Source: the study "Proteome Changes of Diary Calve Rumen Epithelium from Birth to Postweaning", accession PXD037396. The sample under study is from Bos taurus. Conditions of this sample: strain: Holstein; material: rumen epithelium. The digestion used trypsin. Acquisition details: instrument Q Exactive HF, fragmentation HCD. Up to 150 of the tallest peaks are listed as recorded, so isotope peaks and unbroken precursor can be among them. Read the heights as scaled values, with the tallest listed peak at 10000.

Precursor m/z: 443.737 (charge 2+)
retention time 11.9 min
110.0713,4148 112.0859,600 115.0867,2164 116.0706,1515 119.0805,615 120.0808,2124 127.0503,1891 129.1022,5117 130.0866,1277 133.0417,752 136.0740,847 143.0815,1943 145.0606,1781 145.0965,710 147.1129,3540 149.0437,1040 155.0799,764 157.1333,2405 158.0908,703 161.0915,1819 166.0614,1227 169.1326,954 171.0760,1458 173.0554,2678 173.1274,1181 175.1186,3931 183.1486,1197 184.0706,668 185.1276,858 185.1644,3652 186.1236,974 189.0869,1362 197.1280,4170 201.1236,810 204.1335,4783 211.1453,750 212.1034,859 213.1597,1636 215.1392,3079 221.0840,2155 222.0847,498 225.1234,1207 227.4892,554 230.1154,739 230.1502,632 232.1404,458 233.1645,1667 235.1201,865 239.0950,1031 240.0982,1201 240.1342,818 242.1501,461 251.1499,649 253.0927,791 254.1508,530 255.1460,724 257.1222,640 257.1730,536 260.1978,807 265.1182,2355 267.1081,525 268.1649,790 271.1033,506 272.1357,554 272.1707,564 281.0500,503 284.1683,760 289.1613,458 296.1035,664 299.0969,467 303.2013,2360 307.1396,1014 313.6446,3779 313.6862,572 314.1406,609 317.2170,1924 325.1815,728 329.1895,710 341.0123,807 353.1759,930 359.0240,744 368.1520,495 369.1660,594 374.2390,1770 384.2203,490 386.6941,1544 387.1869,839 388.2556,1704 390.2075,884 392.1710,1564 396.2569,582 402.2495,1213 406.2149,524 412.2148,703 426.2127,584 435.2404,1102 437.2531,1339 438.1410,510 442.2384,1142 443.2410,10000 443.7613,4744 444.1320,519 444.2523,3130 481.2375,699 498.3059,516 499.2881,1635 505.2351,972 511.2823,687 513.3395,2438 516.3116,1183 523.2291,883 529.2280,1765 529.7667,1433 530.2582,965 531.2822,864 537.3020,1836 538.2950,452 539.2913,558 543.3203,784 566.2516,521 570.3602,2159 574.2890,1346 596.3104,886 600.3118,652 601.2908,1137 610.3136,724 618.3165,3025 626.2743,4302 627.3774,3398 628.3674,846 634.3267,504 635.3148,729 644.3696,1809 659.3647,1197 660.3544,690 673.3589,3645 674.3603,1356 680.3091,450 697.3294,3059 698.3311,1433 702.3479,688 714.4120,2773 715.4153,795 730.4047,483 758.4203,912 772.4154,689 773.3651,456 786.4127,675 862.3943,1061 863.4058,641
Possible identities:
1. GDSGGPLVGK (99%)
Elemental formula: C37H63N11O14; Explained intensity: 17%; Bonds covered: 7 of 9; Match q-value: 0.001; Order taken from the database: G1-D2, P6-L7
Matched peaks:
147.1129 y1
204.1335 y2
303.2013 y3
513.3395 y5
257.1730 y5^2+
570.3602 y6
627.3774 y7
714.4120 y8
173.0554 b2
129.1022 y1-H2O
130.0866 y1-NH3
186.1236 y2-H2O
406.2149 y9-H2O^2+
299.0969 b4-H2O
566.2516 b7-H2O
145.0606 a2
715.4153 y8 iso1